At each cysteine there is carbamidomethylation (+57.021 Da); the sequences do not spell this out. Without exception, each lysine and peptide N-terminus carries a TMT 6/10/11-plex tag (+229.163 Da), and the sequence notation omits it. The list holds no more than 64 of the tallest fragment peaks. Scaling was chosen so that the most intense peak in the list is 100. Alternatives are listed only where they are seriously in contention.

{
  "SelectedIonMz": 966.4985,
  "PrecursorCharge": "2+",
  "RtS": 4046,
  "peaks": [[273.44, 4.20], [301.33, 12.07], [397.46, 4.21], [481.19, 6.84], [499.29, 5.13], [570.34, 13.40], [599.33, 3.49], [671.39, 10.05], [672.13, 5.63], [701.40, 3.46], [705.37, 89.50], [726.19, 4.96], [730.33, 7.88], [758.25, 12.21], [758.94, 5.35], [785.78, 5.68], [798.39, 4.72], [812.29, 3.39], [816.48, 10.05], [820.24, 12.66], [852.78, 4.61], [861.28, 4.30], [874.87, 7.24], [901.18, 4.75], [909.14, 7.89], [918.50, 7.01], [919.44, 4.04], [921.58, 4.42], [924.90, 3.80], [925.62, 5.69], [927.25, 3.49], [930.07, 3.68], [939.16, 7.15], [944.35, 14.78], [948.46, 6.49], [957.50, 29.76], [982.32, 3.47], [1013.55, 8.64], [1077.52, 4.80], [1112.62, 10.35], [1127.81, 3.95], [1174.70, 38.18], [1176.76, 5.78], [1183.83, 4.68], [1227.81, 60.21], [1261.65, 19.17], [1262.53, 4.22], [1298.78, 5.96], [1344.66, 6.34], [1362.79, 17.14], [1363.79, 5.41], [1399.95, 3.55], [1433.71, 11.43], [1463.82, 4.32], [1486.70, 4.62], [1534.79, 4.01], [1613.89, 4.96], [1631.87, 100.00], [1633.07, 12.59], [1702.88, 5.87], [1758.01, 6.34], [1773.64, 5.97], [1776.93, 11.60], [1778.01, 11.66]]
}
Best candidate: APTATSPSAVDATSEAAR
Confidence in the match: 99%
Modified residues: only the fixed ones | Elemental formula: C77[13C]4H135N22[15N]O31 | Intensity explained: 72% | Backbone bonds with an ion: 13 of 17 | Source protein: Spp2/MOS2 G-patch domain-containing protein (PAPYR_912, A0ABQ8UY36) | Residues: 339-356 | Species: Paratrimastix pyriformis | Precursor neutral mass: 1930.982 Da | Order not shown by the fragments: S8-A9, T13-S14, E15-A17
Peak identities: 705.37 -> y7 | 820.24 -> y8 | 1077.52 -> y11 | 1174.70 -> y12 | 1261.65 -> y13 | 1362.79 -> y14 | 1433.71 -> y15 | 1534.79 -> y16 | 1631.87 -> y17 | 816.48 -> y17^2+ | 301.33 -> b1 | 499.29 -> b3 | 570.34 -> b4 | 671.39 -> b5 | 758.25 -> b6 | 1013.55 -> b9 | 1112.62 -> b10 | 1227.81 -> b11 | 1298.78 -> b12 | 1486.70 -> b14 | 1758.01 -> b17 | 1344.66 -> y14-H2O | 1613.89 -> y17-H2O | 481.19 -> b3-H2O | 957.50 -> precursor-H2O^2+ | 1262.53 -> y13 isotope | 1363.79 -> y14 isotope | 1633.07 -> y17 isotope

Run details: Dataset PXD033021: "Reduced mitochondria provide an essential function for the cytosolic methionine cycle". Sample from Paratrimastix pyriformis. Sample details: material: cells; tmt channels: differential centrifugation subcellular fractions (LOPIT). Protein digestion was performed with trypsin. Fragmentation by CID; spectra measured on Orbitrap Fusion. Low-resolution MS/MS; allow 0.5 m/z on fragment masses.